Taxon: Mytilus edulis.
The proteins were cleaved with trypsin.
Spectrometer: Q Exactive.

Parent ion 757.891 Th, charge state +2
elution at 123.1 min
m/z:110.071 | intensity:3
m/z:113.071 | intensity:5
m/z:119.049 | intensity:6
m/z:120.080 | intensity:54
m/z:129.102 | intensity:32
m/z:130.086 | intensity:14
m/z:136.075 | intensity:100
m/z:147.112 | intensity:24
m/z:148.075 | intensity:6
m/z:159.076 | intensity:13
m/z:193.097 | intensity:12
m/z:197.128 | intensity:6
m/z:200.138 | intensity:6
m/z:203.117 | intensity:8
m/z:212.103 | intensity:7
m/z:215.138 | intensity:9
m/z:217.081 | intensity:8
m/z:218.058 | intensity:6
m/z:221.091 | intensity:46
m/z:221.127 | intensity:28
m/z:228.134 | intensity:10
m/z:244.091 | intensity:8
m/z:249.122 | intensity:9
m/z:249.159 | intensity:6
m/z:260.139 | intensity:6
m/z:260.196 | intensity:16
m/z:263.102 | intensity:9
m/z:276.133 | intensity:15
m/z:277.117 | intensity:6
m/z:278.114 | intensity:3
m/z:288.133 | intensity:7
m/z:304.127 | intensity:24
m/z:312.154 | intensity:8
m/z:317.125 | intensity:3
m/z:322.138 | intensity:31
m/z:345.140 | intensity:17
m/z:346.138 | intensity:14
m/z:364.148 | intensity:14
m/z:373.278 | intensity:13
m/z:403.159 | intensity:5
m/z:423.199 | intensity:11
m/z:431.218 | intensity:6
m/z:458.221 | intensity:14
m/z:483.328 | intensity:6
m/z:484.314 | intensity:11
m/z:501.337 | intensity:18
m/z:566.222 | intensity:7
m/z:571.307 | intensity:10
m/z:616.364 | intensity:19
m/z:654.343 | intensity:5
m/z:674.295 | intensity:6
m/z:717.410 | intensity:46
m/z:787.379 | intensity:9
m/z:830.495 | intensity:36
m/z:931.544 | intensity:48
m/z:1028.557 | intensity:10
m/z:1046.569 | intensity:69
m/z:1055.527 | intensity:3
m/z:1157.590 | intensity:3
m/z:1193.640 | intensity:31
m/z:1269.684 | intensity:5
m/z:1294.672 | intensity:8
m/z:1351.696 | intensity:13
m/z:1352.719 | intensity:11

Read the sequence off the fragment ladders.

Precursor m/z = 757.891, charge = 2+, neutral mass = 1513.767 Da.

Start at 19.018 (water plus a proton) and follow the y series from the C-terminus:
y1 147.112: +128.094 = K
y2 260.196: +113.084 = L/I
y3 373.278: +113.082 = L/I
y4 501.337: +128.059 = Q
y5 616.364: +115.027 = D
y6 717.410: +101.046 = T
y7 830.495: +113.085 = L/I
y8 931.544: +101.049 = T
y9 1046.569: +115.025 = D
y10 1193.640: +147.071 = F
y11 1294.672: +101.032 = T
y12 1351.696: +57.024 = G
Going from the last y ion to the whole peptide (MH+): 163.08 = Y

b series (read from the N-terminus; start 1.007, a proton):
b2 221.091: +220.084 = possibly G + Y (order not shown)
b3 322.138: +101.047 = T

Peptide match YGTFDTLTDQLLK; calc. mass 1513.766 Da. The mass differences alone cannot distinguish L from I.

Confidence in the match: 99%
Fragment matches: {"y1": 147.112, "y2": 260.196, "y3": 373.278, "y4": 501.337, "y5": 616.364, "y6": 717.410, "y7": 830.495, "y8": 931.544, "y9": 1046.569, "y10": 1193.640, "y11": 1294.672, "y12": 1351.696, "b2": 221.091, "b3": 322.138, "y1-H2O": 129.102, "y1-NH3": 130.086, "y4-H2O": 483.328, "y4-NH3": 484.314, "y9-H2O": 1028.557, "b3-H2O": 304.127, "b5-H2O": 566.222, "a2": 193.097, "internal GT": 159.076, "internal TL-H2O": 197.128, "internal TL": 215.138, "internal DT": 217.081, "internal TF-CO": 221.127, "internal DQ": 244.091, "internal TF": 249.122, "internal FD": 263.102, "internal TDQ": 345.140, "internal TFD-H2O": 346.138, "internal TFD": 364.148, "internal LTDQ": 458.221, "imm F": 120.080, "imm Y": 136.075}